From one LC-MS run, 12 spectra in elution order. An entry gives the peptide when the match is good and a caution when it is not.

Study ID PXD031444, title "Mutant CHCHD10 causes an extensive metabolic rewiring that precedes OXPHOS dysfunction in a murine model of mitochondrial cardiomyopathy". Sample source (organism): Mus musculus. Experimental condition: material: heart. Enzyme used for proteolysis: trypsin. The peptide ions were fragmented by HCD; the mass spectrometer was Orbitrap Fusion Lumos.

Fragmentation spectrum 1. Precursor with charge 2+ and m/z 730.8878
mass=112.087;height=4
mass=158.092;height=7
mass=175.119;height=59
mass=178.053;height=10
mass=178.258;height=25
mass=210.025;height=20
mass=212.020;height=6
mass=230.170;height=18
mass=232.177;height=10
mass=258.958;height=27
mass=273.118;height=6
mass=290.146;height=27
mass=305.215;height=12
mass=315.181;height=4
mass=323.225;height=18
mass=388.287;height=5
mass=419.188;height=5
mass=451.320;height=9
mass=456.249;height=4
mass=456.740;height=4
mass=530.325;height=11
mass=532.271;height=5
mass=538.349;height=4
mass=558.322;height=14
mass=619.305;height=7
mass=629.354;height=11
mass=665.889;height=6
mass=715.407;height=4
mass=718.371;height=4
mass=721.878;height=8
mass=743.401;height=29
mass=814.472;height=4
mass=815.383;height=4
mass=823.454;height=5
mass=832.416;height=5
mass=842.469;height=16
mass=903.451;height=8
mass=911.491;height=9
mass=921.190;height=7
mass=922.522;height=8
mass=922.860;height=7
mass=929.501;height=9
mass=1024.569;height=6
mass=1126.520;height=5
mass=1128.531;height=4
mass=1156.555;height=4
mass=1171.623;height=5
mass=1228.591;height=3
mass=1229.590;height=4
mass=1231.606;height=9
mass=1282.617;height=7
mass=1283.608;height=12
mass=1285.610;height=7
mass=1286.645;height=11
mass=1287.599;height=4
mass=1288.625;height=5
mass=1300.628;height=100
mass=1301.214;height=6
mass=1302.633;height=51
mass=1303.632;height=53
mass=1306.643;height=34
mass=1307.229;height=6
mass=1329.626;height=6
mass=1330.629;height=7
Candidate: (tmtpro)-D(-h2o)GVANVSIEDR 0.85
Modified residues: a TMTpro tag on the N-terminus and dehydration on D1 | Mass error: +1.3 ppm | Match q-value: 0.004 | Order not shown by the fragments: D1-V3
Assigned peaks: y1 175.119 | y2 290.146 | y3 419.188 | y4 532.271 | y5 619.305 | y6 718.371 | y7 832.416 | y8 903.451 | b3 558.322 | b4 629.354 | b5 743.401 | b6 842.469 | b7 929.501 | b9 1171.623 | b10 1286.645 | y1-NH3 158.092 | y2-NH3 273.118 | y7-NH3 815.383 | b7-H2O 911.491 | b8-H2O 1024.569 | a3 530.325 | a5 715.407 | a6 814.472 | p-H2O(2+) 721.878 | imm R-NH3 112.087 | tag ion 305.215

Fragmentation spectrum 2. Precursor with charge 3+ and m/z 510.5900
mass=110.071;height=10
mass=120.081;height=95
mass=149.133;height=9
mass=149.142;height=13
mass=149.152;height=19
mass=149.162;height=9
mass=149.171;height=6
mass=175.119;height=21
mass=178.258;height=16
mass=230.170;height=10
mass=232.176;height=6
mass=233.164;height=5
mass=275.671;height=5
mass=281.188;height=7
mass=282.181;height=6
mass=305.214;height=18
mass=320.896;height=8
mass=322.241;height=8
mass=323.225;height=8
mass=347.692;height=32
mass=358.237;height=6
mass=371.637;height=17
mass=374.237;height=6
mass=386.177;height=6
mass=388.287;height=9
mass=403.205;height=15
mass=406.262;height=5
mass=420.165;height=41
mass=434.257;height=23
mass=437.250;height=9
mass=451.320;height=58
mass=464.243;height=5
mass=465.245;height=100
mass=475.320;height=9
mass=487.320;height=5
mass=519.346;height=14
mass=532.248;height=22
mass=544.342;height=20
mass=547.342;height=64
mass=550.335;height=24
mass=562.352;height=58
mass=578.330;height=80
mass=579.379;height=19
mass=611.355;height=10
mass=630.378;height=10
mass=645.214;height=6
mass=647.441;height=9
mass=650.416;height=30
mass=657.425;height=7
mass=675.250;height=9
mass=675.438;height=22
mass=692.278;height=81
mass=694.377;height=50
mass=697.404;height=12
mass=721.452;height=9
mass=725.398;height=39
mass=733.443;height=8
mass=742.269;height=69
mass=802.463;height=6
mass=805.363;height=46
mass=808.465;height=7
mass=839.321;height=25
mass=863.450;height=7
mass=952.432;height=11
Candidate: (tmtpro)-C(cam)IFIC(cam)ENNR 0.99
Modified residues: a TMTpro tag on the N-terminus, carbamidomethylation on C1 and carbamidomethylation on C5 | Mass error: +2.0 ppm | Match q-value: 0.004 | Order not shown by the fragments: none
Assigned peaks: y1 175.119 | y3 403.205 | y4 532.248 | y5 692.278 | y6 805.363 | y7 952.432 | b1 465.245 | b2 578.330 | b3 725.398 | y3-NH3 386.177 | y5-NH3 675.250 | a1 437.250 | a2 550.335 | a3 697.404 | imm F 120.081 | tag ion 305.214

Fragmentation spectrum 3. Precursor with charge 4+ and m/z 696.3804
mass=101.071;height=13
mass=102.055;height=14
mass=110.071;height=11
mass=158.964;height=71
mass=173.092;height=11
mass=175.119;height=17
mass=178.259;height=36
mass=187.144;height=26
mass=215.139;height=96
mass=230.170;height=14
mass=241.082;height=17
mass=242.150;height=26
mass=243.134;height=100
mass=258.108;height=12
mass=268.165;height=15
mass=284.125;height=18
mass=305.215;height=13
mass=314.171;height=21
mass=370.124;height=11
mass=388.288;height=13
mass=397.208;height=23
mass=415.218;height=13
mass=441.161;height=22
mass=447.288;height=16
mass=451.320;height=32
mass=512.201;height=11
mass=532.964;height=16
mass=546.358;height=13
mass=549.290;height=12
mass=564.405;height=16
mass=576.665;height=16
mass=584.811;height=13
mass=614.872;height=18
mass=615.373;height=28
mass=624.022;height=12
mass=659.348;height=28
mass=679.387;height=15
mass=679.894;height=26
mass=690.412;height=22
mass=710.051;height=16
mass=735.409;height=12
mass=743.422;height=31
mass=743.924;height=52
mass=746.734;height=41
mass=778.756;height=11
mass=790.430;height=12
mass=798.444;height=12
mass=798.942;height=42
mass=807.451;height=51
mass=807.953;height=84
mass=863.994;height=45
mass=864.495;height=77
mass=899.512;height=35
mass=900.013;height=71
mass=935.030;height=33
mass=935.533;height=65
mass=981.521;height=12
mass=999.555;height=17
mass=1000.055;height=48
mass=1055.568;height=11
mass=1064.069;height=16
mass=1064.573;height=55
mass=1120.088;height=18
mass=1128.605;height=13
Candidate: LEATLQEEAAIQQEHLEELK(tmtpro)R 0.99
Modified residues: a TMTpro tag on K20 | Mass error: +3.3 ppm | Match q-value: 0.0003 | Order not shown by the fragments: L1-E2, L5-Q6, H15-K20
Assigned peaks: y1 175.119 | y7(2+) 614.872 | y8(2+) 679.387 | y9(2+) 743.422 | y10(2+) 807.451 | y11(2+) 863.994 | y12(2+) 899.512 | y13(2+) 935.030 | y14(2+) 999.555 | y15(2+) 1064.069 | b2 243.134 | b3 314.171 | b4 415.218 | y10-H2O(2+) 798.444 | y10-NH3(2+) 798.942 | y15-NH3(2+) 1055.568 | b4-H2O 397.208 | a2 215.139 | imm Q 101.071 | imm E 102.055 | imm H 110.071 | tag ion 305.215 | y9(2+)+i 743.924 | y10(2+)+i 807.953 | y11(2+)+i 864.495 | y12(2+)+i 900.013 | y13(2+)+i 935.533

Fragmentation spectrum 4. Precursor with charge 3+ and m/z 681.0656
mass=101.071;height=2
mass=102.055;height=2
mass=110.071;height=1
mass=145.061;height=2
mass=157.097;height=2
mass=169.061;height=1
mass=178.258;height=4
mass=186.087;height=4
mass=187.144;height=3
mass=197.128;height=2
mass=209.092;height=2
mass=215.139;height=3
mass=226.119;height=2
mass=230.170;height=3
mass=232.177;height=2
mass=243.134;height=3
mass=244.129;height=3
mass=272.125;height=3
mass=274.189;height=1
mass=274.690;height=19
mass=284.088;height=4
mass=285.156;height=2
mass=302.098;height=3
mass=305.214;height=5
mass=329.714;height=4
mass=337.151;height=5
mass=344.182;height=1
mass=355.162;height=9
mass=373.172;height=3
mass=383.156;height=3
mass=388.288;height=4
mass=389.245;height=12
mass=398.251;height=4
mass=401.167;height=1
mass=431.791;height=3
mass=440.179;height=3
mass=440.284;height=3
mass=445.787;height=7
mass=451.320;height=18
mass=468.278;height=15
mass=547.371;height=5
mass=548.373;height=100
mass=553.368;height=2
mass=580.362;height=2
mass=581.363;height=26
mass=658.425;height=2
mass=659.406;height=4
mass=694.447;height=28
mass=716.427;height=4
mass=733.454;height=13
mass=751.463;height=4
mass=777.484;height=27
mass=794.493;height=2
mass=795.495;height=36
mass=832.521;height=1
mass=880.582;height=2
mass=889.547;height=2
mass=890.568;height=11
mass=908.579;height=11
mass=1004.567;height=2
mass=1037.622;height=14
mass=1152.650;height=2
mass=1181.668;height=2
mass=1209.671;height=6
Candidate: (tmtpro)-YILTIEN(deam)GVGQPK(tmtpro) 0.99
Modified residues: a TMTpro tag on the N-terminus, deamidation on N7 and a TMTpro tag on K13 | Mass error: -0.1 ppm | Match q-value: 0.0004 | Order not shown by the fragments: G10-Q11
Assigned peaks: y1 451.320 | y2 548.373 | y2(2+) 274.690 | y4 733.454 | y5 832.521 | y6 889.547 | y7 1004.567 | b1 468.278 | b2 581.363 | b3 694.447 | b4 795.495 | b5 908.579 | b6 1037.622 | b7 1152.650 | b8 1209.671 | y3-H2O 658.425 | y3-NH3 659.406 | y4-NH3 716.427 | b4-H2O 777.484 | b5-H2O 890.568 | a1 440.284 | a2 553.368 | a5 880.582 | a8 1181.668 | internal GV 157.097 | internal GQ 186.087 | internal LT-CO 187.144 | internal LT-H2O 197.128 | internal LT 215.139 | internal QP 226.119 | internal IE 243.134 | internal N(deam)GV 272.125 | internal EN(deam)G-H2O 284.088 | internal VGQ 285.156 | internal EN(deam)G 302.098 | internal TIE 344.182 | internal EN(deam)GV 401.167 | imm Q 101.071 | imm E 102.055 | tag ion 305.214

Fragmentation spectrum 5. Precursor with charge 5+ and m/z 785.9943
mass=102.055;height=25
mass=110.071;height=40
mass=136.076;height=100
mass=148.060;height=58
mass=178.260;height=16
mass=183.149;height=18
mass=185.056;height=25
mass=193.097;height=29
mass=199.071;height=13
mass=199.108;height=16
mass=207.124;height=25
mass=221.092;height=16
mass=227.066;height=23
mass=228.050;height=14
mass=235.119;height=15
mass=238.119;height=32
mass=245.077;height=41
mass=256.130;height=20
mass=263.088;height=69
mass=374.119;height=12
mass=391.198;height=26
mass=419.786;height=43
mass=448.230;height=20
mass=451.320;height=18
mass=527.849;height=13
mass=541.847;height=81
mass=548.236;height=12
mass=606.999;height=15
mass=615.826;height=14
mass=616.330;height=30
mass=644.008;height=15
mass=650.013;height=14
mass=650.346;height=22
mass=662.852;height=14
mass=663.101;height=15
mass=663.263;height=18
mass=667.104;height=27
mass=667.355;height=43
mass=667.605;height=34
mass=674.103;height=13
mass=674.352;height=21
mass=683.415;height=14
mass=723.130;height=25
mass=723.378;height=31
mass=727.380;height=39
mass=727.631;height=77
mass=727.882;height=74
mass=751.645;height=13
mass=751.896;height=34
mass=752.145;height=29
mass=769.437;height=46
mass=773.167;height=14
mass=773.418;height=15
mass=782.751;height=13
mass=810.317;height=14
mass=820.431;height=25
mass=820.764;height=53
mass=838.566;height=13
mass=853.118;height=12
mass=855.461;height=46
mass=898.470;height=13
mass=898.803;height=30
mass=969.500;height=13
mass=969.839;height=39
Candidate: (tmtpro)-TK(tmtpro)PFPWGDGN(deam)HTLFHNPHVNPLPTGYEDE 0.75; else (tmtpro)-TK(tmtpro)PFPWGDGNHTLFHN(deam)PHVNPLPTGYEDE 0.05; else (tmtpro)-TK(tmtpro)PFPWGDGNHTLFHNPHVN(deam)PLPTGYEDE 0.05
Assigned peaks (first sequence): y1 148.060 | y2 263.088 | y7 810.317 | b2 838.566 | b2(2+) 419.786 | b4(2+) 541.847 | b6(2+) 683.415 | b8(2+) 769.437 | b10(2+) 855.461 | b11(3+) 616.330 | b12(3+) 650.013 | b16(3+) 820.431 | b18(3+) 898.470 | b20(3+) 969.500 | y2-H2O 245.077 | y3-H2O 374.119 | internal PTG-H2O 238.119 | internal PTG 256.130 | internal NPHV 448.230 | internal PTGYE 548.236 | internal PTGYED 663.263 | imm E 102.055 | imm H 110.071 | imm Y 136.076 | b12(3+)+i 650.346 | b16(3+)+i 820.764 | b18(3+)+i 898.803 | b20(3+)+i 969.839

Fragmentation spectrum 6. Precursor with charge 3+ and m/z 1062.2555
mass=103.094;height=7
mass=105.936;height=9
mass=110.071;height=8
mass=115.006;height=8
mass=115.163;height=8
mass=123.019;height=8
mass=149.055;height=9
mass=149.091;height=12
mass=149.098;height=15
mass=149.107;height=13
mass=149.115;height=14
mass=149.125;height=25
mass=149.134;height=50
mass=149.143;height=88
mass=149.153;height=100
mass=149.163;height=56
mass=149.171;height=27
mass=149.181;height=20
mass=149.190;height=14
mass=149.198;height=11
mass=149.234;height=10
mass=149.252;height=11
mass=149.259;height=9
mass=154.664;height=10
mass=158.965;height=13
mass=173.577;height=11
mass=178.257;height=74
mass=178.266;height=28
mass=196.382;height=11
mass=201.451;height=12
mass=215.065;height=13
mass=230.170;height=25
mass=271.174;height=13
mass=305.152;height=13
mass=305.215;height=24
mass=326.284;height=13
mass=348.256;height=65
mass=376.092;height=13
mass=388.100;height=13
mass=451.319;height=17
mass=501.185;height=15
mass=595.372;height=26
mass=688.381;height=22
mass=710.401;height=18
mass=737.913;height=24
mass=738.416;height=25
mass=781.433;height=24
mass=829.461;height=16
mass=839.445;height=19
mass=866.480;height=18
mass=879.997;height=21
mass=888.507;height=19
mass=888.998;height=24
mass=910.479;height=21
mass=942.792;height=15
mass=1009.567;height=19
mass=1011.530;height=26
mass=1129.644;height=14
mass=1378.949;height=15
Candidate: (tmtpro)-MEQSK(tmtpro)YVSLTIQGVTAEDSGK(tmtpro) selected as M+1 0.98
Modified residues: a TMTpro tag on the N-terminus, a TMTpro tag on K5 and a TMTpro tag on K21 | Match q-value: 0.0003 | Order not shown by the fragments: M1-Y6, L9-T10, I11-V14, S19-G20
Assigned peaks: y1 451.319 | y3 595.372 | y4 710.401 | y5 839.445 | y6 910.479 | y7 1011.530 | b6(2+) 688.381 | b7(2+) 737.913 | b8(2+) 781.433 | b10(2+) 888.507 | b9-NH3(2+) 829.461 | tag ion 305.215 | b7(2+)+i 738.416

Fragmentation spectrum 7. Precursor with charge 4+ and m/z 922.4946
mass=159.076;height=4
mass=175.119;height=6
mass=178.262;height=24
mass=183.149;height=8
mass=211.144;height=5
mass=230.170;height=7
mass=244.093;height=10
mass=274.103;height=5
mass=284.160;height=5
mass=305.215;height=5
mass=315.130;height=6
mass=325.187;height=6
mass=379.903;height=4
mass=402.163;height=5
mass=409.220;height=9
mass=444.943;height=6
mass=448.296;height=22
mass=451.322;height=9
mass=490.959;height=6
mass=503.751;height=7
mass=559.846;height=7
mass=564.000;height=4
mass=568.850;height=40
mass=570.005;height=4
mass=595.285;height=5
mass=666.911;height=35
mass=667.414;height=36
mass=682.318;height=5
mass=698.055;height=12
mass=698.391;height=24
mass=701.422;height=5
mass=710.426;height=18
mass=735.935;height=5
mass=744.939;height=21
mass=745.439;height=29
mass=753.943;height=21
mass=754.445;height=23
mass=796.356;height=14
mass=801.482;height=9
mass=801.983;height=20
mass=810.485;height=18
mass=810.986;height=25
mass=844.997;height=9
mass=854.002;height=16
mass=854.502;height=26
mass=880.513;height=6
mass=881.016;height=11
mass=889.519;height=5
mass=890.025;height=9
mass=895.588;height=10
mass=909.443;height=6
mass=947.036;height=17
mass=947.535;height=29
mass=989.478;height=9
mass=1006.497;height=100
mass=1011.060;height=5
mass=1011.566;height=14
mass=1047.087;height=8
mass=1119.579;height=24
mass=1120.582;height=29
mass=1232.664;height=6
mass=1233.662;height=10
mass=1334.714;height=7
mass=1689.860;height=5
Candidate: (tmtpro)-SK(tmtpro)APGSPVSSLSADQASSSTLLPLNSGEFSR selected as M+1 0.95
Modified residues: a TMTpro tag on the N-terminus and a TMTpro tag on K2 | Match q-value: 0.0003 | Order not shown by the fragments: S1-A3, P4-S6, P7-V8, A16-T20, G27-E28, F29-S30
Assigned peaks: y1 175.119 | y3 409.220 | y5 595.285 | y6 682.318 | y7 796.356 | y8 909.443 | y9 1006.497 | y9(2+) 503.751 | y10 1119.579 | y11 1232.664 | b3 895.588 | b3(2+) 448.296 | b6(2+) 568.850 | b8(2+) 666.911 | b9(2+) 710.426 | b10(2+) 753.943 | b11(2+) 810.485 | b12(2+) 854.002 | b13(2+) 889.519 | b14(2+) 947.036 | b15(2+) 1011.060 | y9-NH3 989.478 | b6-H2O(2+) 559.846 | b9-H2O(2+) 701.422 | b10-H2O(2+) 744.939 | b11-H2O(2+) 801.482 | b12-H2O(2+) 844.997 | b13-H2O(2+) 880.513 | internal SA 159.076 | internal LP-CO 183.149 | internal LP 211.144 | internal DQ 244.093 | internal SAD 274.103 | internal SPV 284.160 | internal ADQ 315.130 | internal PLN 325.187 | internal SADQ 402.163 | tag ion 305.215 | b8(2+)+i 667.414 | b10-H2O(2+)+i 745.439 | b10(2+)+i 754.445 | b11-H2O(2+)+i 801.983 | b11(2+)+i 810.986 | b12(2+)+i 854.502 | b13-H2O(2+)+i 881.016 | b13(2+)+i 890.025 | b14(2+)+i 947.535 | b15(2+)+i 1011.566 | y10+i 1120.582 | y11+i 1233.662

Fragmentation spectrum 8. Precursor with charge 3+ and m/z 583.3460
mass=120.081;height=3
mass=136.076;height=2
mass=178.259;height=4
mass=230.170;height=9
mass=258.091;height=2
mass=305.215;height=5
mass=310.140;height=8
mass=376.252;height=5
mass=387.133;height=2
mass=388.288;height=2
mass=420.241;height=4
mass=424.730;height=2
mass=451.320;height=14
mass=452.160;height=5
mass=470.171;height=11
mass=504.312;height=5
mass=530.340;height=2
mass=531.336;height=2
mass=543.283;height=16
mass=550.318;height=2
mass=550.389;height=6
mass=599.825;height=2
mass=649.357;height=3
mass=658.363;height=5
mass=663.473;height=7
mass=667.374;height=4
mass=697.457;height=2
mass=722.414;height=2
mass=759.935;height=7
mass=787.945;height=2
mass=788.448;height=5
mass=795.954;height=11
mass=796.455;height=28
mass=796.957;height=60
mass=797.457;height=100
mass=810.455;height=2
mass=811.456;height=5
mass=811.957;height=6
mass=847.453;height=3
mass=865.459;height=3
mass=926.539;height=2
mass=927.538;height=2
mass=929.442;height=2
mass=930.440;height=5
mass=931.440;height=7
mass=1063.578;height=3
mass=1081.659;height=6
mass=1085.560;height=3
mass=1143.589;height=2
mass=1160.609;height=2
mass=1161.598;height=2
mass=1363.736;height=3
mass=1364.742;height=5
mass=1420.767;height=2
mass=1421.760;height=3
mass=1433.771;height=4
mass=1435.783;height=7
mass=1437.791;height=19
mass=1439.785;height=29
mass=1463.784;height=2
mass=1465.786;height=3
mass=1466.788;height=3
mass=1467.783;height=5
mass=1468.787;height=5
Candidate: (tmtpro)-AQYPIADLVK(tmtpro) with a sodium ion in place of a proton (+21.982 Da); the site is not settled 0.40
Assigned peaks: y1 451.320 | y2 550.389 | y3 663.473 | y7 1081.659 | b1 376.252 | b2 504.312 | b3 667.374 | b7 1085.560 | b3-H2O 649.357 | imm Y 136.076 | tag ion 305.215

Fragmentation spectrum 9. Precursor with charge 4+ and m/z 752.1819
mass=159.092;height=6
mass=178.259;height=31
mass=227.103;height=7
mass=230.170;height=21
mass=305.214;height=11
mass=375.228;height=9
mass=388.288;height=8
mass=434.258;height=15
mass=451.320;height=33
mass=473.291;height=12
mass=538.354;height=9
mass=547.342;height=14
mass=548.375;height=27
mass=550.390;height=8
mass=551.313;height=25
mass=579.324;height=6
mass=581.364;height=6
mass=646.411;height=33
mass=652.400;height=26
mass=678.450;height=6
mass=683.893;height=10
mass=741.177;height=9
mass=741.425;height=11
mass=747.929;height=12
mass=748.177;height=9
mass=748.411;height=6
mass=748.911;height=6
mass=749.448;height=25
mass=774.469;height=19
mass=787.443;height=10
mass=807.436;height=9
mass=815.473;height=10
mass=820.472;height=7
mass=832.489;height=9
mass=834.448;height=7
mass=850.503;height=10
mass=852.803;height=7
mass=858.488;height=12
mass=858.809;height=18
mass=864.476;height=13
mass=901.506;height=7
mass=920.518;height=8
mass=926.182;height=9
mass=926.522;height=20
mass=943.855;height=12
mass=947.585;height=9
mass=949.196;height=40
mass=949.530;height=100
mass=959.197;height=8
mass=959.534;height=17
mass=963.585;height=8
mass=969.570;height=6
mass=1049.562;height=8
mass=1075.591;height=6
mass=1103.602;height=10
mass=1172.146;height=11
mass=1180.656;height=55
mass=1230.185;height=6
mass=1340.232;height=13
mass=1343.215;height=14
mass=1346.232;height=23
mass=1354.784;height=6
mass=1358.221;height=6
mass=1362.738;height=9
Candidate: (tmtpro)-ELVPIAAQLDREHLFPTAQVK(tmtpro) with a sodium ion in place of a proton (+21.982 Da); the site is not settled 0.90
Assigned peaks: y1 451.320 | y2 550.390 | y3 678.450 | y6 947.585 | y10(2+) 748.411 | y11(3+) 551.313 | y16(2+) 1075.591 | y18(2+) 1180.656 | y18(3+) 787.443 | y19(2+) 1230.185 | y19(3+) 820.472 | b1 434.258 | b2 547.342 | b3 646.411 | b10 1354.784 | y18-NH3(2+) 1172.146 | p-NH3(4+) 747.929 | tag ion 305.214 | p-NH3(4+)+i 748.177 | y10(2+)+i 748.911

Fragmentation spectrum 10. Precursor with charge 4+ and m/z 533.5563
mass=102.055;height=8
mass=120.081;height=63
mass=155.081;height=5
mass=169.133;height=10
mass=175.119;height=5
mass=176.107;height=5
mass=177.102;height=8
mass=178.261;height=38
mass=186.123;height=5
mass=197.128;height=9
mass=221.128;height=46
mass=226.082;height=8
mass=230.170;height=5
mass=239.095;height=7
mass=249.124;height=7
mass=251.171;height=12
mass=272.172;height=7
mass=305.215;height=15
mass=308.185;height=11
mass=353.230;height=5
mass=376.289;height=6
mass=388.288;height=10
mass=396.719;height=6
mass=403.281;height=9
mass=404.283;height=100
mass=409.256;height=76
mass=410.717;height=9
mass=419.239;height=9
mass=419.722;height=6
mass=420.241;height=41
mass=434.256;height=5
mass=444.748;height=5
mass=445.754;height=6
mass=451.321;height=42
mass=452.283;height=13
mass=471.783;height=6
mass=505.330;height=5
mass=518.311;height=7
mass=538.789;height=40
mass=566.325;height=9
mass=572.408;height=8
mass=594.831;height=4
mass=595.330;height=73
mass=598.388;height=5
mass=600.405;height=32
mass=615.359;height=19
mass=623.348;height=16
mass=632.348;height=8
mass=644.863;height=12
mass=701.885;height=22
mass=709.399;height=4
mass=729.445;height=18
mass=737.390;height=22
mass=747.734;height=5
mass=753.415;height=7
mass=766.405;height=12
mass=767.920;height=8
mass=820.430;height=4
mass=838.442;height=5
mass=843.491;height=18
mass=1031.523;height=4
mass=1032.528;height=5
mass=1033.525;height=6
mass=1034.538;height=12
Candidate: (tmtpro)-VPVENVLGEVGGGFK(tmtpro) with a sodium ion in place of a proton (+21.982 Da) (unlocalised) 0.90
Assigned peaks: y1 451.321 | y2 598.388 | y8(2+) 538.789 | y9(2+) 595.330 | y10(2+) 644.863 | y11(2+) 701.885 | y12(2+) 766.405 | b1 404.283 | b3 600.405 | b4 729.445 | b5 843.491 | a1 376.289 | a3 572.408 | internal PV-CO 169.133 | internal PV 197.128 | imm E 102.055 | imm F 120.081 | tag ion 305.215

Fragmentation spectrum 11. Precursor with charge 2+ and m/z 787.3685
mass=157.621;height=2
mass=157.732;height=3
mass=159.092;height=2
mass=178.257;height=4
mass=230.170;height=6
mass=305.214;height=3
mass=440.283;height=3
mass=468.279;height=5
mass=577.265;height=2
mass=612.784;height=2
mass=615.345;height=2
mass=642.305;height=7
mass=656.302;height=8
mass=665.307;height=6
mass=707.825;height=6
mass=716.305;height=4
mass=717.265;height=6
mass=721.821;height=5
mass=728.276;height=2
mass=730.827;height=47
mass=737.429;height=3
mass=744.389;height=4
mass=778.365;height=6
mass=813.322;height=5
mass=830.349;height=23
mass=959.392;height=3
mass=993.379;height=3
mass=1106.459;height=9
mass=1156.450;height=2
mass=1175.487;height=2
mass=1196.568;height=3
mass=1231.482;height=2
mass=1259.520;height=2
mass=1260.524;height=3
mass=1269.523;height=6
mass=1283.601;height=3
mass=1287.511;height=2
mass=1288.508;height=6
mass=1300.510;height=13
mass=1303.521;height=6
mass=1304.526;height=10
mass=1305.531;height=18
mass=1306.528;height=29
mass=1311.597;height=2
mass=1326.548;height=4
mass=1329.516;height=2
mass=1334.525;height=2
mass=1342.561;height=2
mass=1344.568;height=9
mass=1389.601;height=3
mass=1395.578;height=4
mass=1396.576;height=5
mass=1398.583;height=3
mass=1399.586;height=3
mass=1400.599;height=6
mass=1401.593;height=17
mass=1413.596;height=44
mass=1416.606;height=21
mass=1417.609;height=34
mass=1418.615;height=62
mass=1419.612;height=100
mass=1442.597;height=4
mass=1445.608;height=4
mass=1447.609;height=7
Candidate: unknown

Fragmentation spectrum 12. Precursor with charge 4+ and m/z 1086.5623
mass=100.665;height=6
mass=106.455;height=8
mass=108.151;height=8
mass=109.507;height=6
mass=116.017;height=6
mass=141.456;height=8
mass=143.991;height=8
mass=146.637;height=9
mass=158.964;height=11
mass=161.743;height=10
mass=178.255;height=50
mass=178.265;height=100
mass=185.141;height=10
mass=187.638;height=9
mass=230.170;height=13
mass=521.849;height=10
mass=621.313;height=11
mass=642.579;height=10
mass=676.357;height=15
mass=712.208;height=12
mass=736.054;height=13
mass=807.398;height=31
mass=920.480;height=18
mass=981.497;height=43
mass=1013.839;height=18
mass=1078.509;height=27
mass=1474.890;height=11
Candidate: (tmtpro)-DGQAMLWDLNEGK(tmtpro)HLYTLDGGDIINALC(cam)FSPNR selected as M+1 0.55
Assigned peaks: y9 1078.509 | y32(4+) 981.497 | b4 676.357 | b5 807.398 | b6 920.480